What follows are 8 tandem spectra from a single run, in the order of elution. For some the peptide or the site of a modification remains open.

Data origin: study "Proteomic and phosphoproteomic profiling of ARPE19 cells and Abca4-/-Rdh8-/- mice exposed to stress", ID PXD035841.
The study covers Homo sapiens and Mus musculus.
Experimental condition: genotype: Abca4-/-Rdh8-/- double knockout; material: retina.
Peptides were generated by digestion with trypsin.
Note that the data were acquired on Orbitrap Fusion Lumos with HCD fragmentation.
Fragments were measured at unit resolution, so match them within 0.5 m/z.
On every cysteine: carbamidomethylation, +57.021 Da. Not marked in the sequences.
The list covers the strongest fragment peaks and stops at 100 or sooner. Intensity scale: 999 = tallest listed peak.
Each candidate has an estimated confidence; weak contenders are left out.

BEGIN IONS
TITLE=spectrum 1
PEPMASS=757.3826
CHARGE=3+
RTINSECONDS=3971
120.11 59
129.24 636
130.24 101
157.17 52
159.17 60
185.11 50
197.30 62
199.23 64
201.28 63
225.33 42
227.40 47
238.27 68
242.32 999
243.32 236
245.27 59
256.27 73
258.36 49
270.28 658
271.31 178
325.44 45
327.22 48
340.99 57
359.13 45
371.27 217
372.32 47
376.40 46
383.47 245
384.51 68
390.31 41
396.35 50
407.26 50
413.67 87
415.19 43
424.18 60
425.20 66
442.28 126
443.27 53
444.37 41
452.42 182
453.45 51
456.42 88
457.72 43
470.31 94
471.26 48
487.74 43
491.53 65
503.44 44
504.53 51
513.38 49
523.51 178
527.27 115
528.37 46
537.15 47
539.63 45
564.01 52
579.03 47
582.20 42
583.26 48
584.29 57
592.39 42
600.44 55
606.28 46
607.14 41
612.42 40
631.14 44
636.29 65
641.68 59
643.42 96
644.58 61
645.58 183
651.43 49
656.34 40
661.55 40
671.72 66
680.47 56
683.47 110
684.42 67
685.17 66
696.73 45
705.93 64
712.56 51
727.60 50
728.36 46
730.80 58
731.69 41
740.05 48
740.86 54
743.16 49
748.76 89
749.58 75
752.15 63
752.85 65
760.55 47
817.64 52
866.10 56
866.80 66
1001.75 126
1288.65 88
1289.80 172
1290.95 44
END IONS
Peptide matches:
* GTVLAEDQLAQM[Oxidation]SKQLDMFK as its M+1 isotope: 65%
* GTVLAEDQLAQMSKQLDM[Oxidation]FK as its M+1 isotope: 5%
These differ only in where the modification sits.
Assignments (best match):
425.20	y3 +MFK
159.17	b2 +GT
371.27	b4 +VL
442.28	b5 +A
129.24	y1-H2O
120.11	imm. F
372.32	b4 iso1

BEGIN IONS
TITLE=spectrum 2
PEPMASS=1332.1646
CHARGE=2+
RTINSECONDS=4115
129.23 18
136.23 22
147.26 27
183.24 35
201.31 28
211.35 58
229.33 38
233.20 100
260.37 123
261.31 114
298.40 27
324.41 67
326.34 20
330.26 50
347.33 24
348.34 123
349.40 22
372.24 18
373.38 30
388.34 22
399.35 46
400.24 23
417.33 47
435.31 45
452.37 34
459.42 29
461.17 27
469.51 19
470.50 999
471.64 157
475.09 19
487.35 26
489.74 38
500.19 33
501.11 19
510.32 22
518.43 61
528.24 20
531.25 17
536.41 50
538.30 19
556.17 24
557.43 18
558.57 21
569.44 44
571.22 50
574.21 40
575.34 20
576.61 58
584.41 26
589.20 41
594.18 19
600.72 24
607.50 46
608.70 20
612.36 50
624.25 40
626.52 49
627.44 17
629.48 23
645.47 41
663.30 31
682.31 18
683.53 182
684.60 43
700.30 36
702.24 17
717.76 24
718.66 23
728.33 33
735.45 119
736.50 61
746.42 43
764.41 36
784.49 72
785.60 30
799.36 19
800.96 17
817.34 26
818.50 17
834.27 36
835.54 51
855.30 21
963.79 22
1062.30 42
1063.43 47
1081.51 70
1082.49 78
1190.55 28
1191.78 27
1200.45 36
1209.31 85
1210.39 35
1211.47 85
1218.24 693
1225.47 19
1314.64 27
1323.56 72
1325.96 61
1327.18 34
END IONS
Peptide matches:
* VEPYSSTAQVQFDEPEATGGVPILK as its M+1 isotope: 65%
* VEPYSSTAQVQ[Deamidated]FDEPEATGGVPILK: 20%
* VEPYSSTAQ[Deamidated]VQFDEPEATGGVPILK: 5%
Assignments (best match):
147.26	y1 +K
260.37	y2 +L
373.38	y3 +I
470.50	y4 +P
569.44	y5 +V
626.52	y6 +G
683.53	y7 +G
1325.96	y13
229.33	b2 +VE
326.34	b3 +P
576.61	b5 +YS
764.41	b7 +ST
835.54	b8 +A
211.35	b2-H2O
645.47	b6-H2O
746.42	b7-H2O
201.31	a2
298.40	a3
136.23	imm. Y
471.64	y4 iso1
627.44	y6 iso1
684.60	y7 iso1

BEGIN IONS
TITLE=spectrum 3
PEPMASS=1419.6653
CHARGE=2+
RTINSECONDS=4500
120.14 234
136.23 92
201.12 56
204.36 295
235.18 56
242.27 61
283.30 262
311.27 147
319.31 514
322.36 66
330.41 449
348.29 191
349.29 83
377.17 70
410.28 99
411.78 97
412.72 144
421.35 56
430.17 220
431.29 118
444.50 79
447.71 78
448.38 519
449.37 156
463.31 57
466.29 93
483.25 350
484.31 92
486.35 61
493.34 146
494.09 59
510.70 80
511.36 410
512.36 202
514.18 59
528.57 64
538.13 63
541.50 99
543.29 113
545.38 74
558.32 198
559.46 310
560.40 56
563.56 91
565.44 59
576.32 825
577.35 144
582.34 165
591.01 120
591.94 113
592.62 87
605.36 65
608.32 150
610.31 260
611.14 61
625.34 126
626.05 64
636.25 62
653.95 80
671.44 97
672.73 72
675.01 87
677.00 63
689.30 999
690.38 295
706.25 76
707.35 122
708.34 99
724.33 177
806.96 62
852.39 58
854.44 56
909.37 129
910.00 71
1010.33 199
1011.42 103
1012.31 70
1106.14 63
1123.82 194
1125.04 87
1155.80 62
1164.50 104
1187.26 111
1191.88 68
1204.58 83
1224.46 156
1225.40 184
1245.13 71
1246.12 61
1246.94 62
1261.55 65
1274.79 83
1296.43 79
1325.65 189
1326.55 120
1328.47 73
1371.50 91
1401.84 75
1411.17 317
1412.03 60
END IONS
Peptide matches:
* VTFYVNEN[Deamidated]GQCSLTTITGYLQEDGK: 70%
* VTFYVN[Deamidated]ENGQCSLTTITGYLQEDGK: 15%
* VTFYVNENGQ[Deamidated]CSLTTITGYLQEDGK: 10%
These differ only in where the modification sits.
Assignments (best match):
204.36	y2 +GK
319.31	y3 +D
448.38	y4 +E
576.32	y5 +Q
689.30	y6 +L
852.39	y7 +Y
909.37	y8 +G
1010.33	y9 +T
1123.82	y10 +I
1224.46	y11 +T
1325.65	y12 +T
201.12	b2 +VT
348.29	b3 +F
511.36	b4 +Y
610.31	b5 +V
724.33	b6 +N
430.17	y4-H2O
558.32	y5-H2O
671.44	y6-H2O
330.41	b3-H2O
493.34	b4-H2O
707.35	b6-NH3
1296.43	b11-NH3
483.25	a4
582.34	a5
120.14	imm. F
136.23	imm. Y
449.37	y4 iso1
577.35	y5 iso1
611.14	b5 iso1
690.38	y6 iso1
1011.42	y9 iso1
1326.55	y12 iso1

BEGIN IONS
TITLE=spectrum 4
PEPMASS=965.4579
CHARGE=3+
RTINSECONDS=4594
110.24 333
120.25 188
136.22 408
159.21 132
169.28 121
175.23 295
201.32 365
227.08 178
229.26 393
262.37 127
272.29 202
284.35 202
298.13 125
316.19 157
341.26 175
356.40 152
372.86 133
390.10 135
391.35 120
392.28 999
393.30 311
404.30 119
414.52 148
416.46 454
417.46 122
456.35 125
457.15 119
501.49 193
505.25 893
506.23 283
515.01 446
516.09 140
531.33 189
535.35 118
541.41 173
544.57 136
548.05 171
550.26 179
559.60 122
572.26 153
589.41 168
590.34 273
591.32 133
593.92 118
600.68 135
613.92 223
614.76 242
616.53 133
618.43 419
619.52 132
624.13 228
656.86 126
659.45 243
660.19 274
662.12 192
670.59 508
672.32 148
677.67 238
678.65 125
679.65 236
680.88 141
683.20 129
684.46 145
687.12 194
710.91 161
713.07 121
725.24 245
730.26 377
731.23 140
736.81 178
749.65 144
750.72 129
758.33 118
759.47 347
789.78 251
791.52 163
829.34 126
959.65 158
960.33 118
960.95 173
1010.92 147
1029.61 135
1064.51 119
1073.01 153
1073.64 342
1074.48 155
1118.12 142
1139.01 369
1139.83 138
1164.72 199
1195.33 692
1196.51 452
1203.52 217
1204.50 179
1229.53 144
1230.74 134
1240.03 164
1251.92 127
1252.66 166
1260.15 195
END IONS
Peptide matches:
* DLYILMSHTSGSAAEAFAHTMQDLQR as its M+1 isotope: 45%
* DLYILMSHTSGSAAEAFAHTMQ[Deamidated]DLQR: 40%
Deamidation and a 13C precursor both add about 1 Da.
Assignments (best match):
175.23	y1 +R
416.46	y3 +LQ
531.33	y4 +D
659.45	y5 +Q
515.01	y8^2 +HTM
759.47	y13^2
960.95	y18^2
1029.61	y19^2 +H
1073.01	y20^2 +S
1139.01	y21^2 +M
1195.33	y22^2 +L
1251.92	y23^2 +I
229.26	b2 +DL
392.28	b3 +Y
505.25	b4 +I
618.43	b5 +L
1118.12	b21^2
201.32	a2
110.24	imm. H
120.25	imm. F
136.22	imm. Y
393.30	b3 iso1
417.46	y3 iso1
506.23	b4 iso1
619.52	b5 iso1

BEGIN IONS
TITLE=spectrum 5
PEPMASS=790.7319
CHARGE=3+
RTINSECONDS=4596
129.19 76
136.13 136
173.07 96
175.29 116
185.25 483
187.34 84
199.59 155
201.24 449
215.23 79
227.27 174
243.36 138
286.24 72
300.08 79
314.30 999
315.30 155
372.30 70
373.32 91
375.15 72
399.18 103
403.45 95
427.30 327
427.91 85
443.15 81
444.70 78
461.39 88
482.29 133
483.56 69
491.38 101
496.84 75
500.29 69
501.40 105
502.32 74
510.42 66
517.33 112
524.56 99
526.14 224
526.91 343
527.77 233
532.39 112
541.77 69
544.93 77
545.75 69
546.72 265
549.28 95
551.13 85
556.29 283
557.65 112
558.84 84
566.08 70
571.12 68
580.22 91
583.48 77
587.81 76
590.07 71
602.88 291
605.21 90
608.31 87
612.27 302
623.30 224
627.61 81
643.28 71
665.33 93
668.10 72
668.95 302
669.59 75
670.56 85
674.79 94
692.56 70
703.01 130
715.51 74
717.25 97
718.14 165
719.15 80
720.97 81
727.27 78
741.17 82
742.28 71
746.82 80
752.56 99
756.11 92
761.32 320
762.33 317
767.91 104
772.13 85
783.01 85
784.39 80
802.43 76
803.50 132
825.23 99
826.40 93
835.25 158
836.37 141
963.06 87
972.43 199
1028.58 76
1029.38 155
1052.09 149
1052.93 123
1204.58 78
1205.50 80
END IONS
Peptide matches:
* [Carbamyl]-AAELEYESVLCVKPDVSVYR: 85%
Precursor error: +7.0 ppm
Order taken from the database: A1-E3, E5-Y6, V9-L10, C11-V12, P14-D15, V16-R20
Assignments:
623.30	y5
835.25	y7 +PD
482.29	y8^2 +K
612.27	y10^2 +CV
718.14	y12^2 +VL
761.32	y13^2 +S
551.13	y14^3 +E
972.43	y16^2 +EY
1028.58	y17^2 +L
1204.58	y10-H2O
136.13	imm. Y

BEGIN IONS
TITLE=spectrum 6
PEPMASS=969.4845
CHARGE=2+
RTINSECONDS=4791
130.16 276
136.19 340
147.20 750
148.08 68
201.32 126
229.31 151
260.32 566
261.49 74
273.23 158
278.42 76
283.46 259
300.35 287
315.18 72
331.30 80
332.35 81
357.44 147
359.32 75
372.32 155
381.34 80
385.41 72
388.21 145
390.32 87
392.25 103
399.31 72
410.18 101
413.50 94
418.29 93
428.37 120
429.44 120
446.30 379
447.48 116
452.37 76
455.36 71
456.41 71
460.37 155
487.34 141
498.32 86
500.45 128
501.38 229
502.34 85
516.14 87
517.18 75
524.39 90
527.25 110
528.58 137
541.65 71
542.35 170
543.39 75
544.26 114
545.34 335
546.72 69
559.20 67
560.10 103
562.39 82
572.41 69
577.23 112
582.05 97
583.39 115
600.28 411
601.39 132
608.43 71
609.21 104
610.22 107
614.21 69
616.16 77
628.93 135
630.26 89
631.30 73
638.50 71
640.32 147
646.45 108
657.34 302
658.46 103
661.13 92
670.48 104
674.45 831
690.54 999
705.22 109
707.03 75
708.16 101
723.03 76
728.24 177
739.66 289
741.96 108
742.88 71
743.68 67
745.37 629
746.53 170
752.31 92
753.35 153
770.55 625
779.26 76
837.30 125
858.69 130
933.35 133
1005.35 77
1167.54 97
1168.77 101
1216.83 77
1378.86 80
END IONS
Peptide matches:
* LDSGQVGLYPANYVEAIQ as its M+1 isotope: 45%
* LDSGQVGLYPAN[Deamidated]YVEAIQ: 40%
Assignments (best match):
147.20	y1 +Q
260.32	y2 +I
331.30	y3 +A
460.37	y4 +E
229.31	b2 +LD
501.38	b5 +SGQ
600.28	b6 +V
657.34	b7 +G
770.55	b8 +L
1378.86	b13
130.16	y1-NH3
583.39	b6-NH3
201.32	a2
572.41	a6
136.19	imm. Y
502.34	b5 iso1
601.39	b6 iso1
658.46	b7 iso1

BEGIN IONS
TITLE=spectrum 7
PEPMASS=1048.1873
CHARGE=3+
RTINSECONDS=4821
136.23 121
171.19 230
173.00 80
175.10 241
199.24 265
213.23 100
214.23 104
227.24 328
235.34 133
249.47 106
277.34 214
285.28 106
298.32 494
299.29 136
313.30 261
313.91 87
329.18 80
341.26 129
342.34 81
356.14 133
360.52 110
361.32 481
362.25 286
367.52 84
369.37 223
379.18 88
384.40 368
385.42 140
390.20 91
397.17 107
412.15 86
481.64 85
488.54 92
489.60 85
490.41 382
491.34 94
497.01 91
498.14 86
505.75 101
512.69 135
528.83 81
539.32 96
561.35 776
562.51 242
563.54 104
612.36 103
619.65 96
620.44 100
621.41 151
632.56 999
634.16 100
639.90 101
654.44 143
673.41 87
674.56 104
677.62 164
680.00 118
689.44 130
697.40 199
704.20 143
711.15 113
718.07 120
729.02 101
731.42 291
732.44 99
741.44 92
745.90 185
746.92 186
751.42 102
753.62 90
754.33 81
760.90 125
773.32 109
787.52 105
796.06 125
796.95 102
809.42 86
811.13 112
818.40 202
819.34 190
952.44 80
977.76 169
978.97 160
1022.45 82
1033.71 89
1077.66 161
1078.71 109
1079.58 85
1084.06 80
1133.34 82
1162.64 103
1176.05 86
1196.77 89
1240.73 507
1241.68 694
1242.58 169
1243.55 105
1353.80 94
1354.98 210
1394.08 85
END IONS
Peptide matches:
* VVNAPIFHVN[Deamidated]ADDPEAVIYVCSVAAEWR: 65%
* VVNAPIFHVNADDPEAVIYVCSVAAEWR as its M+1 isotope: 20%
Assignments (best match):
175.10	y1 +R
361.32	y2 +W
490.41	y3 +E
561.35	y4 +A
632.56	y5 +A
731.42	y6 +V
818.40	y7 +S
1077.66	y9 +VC
1240.73	y10 +Y
1353.80	y11 +I
677.62	y11^2
1133.34	y20^2
199.24	b2 +VV
313.30	b3 +N
384.40	b4 +A
741.44	b7 +PIF
977.76	b9 +HV
639.90	b12^2 +N[Deamidated]AD
697.40	b13^2 +D
745.90	b14^2 +P
952.44	b18^2
1033.71	b19^2 +Y
171.19	a2
285.28	a3
136.23	imm. Y
491.34	y3 iso1
562.51	y4 iso1
732.44	y6 iso1
1078.71	y9 iso1

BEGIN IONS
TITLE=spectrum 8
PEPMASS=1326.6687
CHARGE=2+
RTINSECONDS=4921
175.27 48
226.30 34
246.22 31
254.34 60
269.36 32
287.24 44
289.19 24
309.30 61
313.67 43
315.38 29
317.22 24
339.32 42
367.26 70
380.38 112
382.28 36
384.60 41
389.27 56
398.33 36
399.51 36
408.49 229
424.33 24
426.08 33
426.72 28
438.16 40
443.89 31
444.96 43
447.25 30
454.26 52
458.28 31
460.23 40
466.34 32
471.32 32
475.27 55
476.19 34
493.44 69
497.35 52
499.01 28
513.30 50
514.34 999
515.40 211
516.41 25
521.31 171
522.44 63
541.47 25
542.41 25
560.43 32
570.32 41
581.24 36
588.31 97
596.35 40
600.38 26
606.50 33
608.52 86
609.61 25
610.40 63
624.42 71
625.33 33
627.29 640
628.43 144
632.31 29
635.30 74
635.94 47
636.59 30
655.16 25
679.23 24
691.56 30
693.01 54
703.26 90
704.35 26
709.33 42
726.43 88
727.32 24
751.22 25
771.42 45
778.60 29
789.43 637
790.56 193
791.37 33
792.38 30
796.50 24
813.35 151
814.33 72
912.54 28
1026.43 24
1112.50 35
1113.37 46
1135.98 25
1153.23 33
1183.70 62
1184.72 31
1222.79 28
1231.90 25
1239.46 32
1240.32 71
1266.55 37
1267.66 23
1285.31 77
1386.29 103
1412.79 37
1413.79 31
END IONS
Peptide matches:
* ASGVCIDSESFLTTASIVSVLPQNR as its M+1 isotope: 75%
Assignments:
175.27	y1 +R
289.19	y2 +N
514.34	y4 +PQ
627.29	y5 +L
726.43	y6 +V
813.35	y7 +S
912.54	y8 +V
1183.70	y11 +ASI
475.27	b5
588.31	b6 +I
703.26	b7 +D
1266.55	b12
497.35	y4-NH3
610.40	y5-NH3
796.50	y7-NH3
570.32	b6-H2O
287.24	a4
447.25	a5
515.40	y4 iso1
628.43	y5 iso1
704.35	b7 iso1
727.32	y6 iso1
814.33	y7 iso1
1184.72	y11 iso1